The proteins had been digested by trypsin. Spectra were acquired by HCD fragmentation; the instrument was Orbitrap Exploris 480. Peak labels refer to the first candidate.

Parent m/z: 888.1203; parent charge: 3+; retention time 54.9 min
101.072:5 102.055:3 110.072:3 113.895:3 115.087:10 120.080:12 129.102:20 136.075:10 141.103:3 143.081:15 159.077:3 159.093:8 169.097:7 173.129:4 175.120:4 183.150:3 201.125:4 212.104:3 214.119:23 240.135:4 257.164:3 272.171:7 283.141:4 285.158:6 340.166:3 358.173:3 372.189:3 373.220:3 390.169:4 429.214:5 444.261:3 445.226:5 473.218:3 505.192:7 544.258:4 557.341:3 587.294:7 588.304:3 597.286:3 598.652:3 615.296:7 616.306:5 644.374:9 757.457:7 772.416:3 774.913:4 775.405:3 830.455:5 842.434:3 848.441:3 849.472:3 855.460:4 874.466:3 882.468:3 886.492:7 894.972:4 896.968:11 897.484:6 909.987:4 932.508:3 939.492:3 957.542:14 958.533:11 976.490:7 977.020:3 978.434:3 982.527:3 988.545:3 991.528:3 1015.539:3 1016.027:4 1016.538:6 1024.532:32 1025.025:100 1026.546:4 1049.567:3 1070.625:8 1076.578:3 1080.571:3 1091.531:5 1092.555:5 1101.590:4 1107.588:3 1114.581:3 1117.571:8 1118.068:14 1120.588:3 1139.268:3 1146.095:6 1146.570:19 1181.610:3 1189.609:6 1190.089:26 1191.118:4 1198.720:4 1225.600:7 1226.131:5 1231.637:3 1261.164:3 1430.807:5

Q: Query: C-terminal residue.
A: Arginine, R.

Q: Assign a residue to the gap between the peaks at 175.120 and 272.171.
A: With a residue mass of 97.053, proline (P) matches the gap of 97.051.

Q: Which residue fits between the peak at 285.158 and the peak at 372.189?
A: The gap comes to 87.031. The residue that fits is serine (S), residue mass 87.032.

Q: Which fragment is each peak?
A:
175.120 y1 +R
272.171 y2 +P
373.220 y3 +T
444.261 y4 +A
557.341 y5 +L
644.374 y6 +S
757.457 y7 +L
886.492 y8 +E
957.542 y9 +A
1070.625 y10 +I
1198.720 y11 +K
772.416 y14++ +LCE
1024.532 y18++
1117.571 y19++ +W
1146.095 y20++ +G
1189.609 y21++ +S
143.081 b2 +AA
214.119 b3 +A
285.158 b4 +A
372.189 b5 +S
429.214 b6 +G
615.296 b7 +W
1016.027 y18-NH3++
597.286 b7-H2O
115.087 a2
257.164 a4
587.294 a7
390.169 internal-PYE
505.192 internal-PYED
102.055 Imm-E
136.075 Imm-Y
159.093 Imm-W
1118.068 y19++ isotope

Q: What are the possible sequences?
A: AAAASGWPYEDLCEKIAELSLATPR - 0.90

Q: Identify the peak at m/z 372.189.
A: The signal at m/z 372.189 is annotated b5: the first 5 residues (AAAAS), charge 1+.

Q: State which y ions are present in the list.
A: y1, y2, y3, y4, y5, y6, y7, y8, y9, y10, y11, y14, y18, y19, y20 and y21.